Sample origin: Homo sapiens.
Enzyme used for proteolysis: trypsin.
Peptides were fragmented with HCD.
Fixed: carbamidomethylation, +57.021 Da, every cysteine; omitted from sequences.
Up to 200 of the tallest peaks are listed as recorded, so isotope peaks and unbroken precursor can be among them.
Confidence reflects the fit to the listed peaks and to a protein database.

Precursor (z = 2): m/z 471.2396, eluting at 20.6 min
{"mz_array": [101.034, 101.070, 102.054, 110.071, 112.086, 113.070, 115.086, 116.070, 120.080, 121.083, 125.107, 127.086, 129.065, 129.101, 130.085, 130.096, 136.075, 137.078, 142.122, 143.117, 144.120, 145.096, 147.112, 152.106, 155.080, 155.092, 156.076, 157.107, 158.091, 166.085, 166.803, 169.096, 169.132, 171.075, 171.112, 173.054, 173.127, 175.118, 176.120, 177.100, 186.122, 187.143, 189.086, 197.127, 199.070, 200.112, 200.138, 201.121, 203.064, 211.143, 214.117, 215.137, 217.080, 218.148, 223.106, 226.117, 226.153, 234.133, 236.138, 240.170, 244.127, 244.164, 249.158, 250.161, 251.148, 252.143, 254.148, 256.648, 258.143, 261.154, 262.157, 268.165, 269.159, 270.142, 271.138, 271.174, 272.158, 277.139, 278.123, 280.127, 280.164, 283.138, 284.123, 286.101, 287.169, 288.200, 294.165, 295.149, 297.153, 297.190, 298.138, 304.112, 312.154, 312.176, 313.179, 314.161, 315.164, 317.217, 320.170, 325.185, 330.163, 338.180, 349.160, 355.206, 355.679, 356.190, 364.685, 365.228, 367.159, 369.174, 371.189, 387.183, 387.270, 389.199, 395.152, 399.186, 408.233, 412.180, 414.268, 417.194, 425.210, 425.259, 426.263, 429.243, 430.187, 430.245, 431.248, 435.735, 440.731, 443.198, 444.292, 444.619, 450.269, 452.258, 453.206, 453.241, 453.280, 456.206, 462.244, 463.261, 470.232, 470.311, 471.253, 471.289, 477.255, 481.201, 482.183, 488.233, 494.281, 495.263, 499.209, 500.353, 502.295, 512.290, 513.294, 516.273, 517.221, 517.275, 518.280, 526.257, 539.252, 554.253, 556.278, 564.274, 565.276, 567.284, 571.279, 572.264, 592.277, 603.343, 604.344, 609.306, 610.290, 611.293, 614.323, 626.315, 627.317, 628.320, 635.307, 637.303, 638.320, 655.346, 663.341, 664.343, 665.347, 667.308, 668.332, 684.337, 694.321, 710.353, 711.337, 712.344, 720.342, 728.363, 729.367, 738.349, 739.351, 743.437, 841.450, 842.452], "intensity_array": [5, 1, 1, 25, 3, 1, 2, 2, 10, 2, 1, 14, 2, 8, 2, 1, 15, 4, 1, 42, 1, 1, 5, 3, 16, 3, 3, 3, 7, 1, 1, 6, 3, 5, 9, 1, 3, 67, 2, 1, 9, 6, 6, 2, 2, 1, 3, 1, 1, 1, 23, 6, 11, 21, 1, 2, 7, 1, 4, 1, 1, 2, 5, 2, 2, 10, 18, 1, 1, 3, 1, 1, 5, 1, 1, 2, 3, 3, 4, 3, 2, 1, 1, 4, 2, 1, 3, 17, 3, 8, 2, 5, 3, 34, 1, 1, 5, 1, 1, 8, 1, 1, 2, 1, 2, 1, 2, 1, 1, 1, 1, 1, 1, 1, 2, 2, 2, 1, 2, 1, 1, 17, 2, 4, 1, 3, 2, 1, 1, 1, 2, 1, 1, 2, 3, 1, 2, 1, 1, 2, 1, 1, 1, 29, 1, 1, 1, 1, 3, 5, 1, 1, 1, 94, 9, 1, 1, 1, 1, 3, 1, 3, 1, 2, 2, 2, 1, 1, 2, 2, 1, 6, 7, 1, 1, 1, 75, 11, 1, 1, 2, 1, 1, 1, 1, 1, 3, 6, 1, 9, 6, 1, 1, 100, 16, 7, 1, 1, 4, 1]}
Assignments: 728.36 (y6); 512.29 (y4); 627.32 (y5); 175.12 (y1); 312.18 (y2); 110.07 (H immonium); 214.12 (b2); 295.15 (y2-NH3); 425.26 (y3); 729.37 (y6 M+1); 628.32 (y5 M+1); 217.08 (int TD); 186.12 (a2); 513.29 (y4 M+1); 710.35 (y6-H2O); 610.29 (y5-NH3); 158.09 (y1-NH3); 187.14 (int LT-CO); 711.34 (y6-NH3); 215.14 (int LT); 189.09 (int TD-CO); 609.31 (y5-H2O); 101.03 (b1); 495.26 (y4-NH3); 304.11 (int TDS); 315.16 (b3); 286.10 (int TDS-H2O); 841.45 (y7); 297.15 (b3-H2O); 494.28 (y4-H2O); 157.11 (y1-H2O); 112.09 (R-NH3 immonium); 312.15 (int LTD-H2O); 173.13 (int SI-CO); 453.21 (int DSIH); 294.17 (y2-H2O); 199.07 (int TD-H2O); 251.15 (int IH); 364.69 (y6 2+); 197.13 (int LT-H2O); 408.23 (y3-NH3); 355.68 (y6-H2O 2+); 176.12 (y1 M+1); 287.17 (a3); 426.26 (y3 M+1); 412.18 (b4-H2O); 313.18 (y2 M+1); 338.18 (int SIH); 314.16 (y5 2+); 320.17 (int SIH-H2O); 256.65 (y4 2+); 417.19 (int LTDS); 499.21 (b5-H2O); 842.45 (y7 M+1); 203.06 (int DS); 330.16 (int LTD); 712.34 (y6-NH3 M+1); 201.12 (int SI); 611.29 (y5-NH3 M+1); 430.19 (b4); 517.22 (b5)
Proposed peptide: [Carbamyl]-GLTDSIHR (confidence 0.90)
Mods: carbamylation on the N-terminus; Chemical formula: C38H64N14O14; Calculated mass: 940.4726 Da; Matched intensity: 60%; Protein match: Leukocyte surface antigen CD53 (CD53, P19397); Organism: Homo sapiens; Neutral mass: 940.465 Da